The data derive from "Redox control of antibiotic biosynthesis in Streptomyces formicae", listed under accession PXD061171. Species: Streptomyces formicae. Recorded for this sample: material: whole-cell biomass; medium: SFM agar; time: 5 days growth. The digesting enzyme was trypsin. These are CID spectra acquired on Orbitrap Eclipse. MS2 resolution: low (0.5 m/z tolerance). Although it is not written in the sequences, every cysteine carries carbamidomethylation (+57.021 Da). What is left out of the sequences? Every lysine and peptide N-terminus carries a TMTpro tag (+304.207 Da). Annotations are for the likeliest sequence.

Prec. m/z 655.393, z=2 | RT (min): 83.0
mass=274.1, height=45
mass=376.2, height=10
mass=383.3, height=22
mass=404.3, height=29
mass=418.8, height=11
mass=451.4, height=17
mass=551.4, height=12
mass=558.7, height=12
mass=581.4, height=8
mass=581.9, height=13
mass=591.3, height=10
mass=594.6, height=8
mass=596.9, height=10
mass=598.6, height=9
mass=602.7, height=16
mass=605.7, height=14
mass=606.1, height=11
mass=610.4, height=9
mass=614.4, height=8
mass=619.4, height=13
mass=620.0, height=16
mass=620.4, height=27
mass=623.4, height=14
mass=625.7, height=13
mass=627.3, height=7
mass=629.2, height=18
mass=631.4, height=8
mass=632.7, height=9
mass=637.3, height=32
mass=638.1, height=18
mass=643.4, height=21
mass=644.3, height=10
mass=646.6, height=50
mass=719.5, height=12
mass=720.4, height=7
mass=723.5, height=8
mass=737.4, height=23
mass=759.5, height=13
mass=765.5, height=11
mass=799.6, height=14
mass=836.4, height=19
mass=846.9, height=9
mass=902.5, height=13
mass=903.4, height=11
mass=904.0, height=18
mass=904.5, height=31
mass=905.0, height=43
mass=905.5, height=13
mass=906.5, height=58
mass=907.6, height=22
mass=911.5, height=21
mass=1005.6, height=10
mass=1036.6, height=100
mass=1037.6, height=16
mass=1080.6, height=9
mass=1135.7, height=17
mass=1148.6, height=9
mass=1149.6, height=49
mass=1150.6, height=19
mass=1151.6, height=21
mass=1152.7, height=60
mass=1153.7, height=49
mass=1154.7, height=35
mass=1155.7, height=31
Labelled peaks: y2 = 274.1, y7 = 759.5, y8 = 906.5, b1 = 404.3, b2 = 551.4, b4 = 737.4, b5 = 836.4, b7 = 1036.6, b8 = 1135.7, b3-H2O = 620.4, b4-H2O = 719.5, a1 = 376.2, a3 = 610.4, precursor-H2O²⁺ = 646.6, b7+i = 1037.6
Best hit: VFSVVAEVR (confidence 99%)
Formula: C54[13C]7H101N13[15N]2O16; Explained intensity: 34%; Bond coverage: 6 of 8; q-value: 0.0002; Protein: DUF4142 domain-containing protein (KY5_6210c, A0A291QI43); Residues: 154-162; Organism: Streptomyces formicae